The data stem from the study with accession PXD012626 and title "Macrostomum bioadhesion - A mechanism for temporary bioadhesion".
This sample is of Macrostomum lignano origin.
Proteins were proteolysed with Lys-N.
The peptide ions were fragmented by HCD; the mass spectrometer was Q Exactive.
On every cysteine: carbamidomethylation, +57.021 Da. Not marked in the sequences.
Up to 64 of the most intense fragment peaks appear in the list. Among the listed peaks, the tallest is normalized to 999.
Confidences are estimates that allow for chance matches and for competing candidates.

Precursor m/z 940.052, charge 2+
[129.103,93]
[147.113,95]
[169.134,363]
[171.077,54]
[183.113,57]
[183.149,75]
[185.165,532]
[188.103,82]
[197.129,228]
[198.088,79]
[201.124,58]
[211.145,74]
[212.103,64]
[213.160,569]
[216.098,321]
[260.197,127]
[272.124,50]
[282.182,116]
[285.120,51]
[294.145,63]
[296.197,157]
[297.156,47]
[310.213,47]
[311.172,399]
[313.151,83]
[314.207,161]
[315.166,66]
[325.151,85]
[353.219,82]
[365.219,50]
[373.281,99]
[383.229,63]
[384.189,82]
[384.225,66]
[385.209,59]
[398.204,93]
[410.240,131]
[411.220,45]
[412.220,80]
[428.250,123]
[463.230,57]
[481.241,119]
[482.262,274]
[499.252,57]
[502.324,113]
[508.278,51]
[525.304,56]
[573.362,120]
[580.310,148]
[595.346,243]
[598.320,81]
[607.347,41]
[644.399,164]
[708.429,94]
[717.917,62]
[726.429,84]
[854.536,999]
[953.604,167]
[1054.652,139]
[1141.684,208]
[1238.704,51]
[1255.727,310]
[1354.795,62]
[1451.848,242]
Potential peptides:
1. IVTNPVNSTVPIAAEILK (prob. 0.99)
Mods: none | Calculated mass: 1878.0826 Da | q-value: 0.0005 | Precursor neutral mass: 1878.089 Da | Specificity: one end was not made by the enzyme
Matched peaks:
854.54: y8
213.16: b2
185.17: a2
311.17: int NPV
169.13: int PV-CO
216.10: int TN
1255.73: y12
482.26: int PIAAE
595.35: int PIAAEI
1451.85: y14
197.13: int PV
1141.68: y11
953.60: y9
644.40: y6
314.21: b3
296.20: b3-H2O
1054.65: y10
410.24: b4-H2O
260.20: y2
428.25: b4
573.36: y5
282.18: int PIA
502.32: y4
373.28: y3
147.11: y1
398.20: int PVNS
129.10: y1-H2O
726.43: y14^2
313.15: int TNP
353.22: int PIAA
188.10: int TN-CO
598.32: int PVNSTV
412.22: int VTNP
198.09: int TN-H2O
183.15: int PI-CO
211.15: int PI
315.17: int VTN
212.10: int NP
717.92: y14-NH3^2
1354.80: y13
385.21: int STVP
201.12: int VT
499.25: int PVNST
183.11: int VT-H2O
525.30: b5
1238.70: y12-NH3
508.28: b5-NH3
272.12: int AAE
310.21: int VPI
297.16: int VTN-H2O
411.22: b4-NH3
607.35: b6-NH3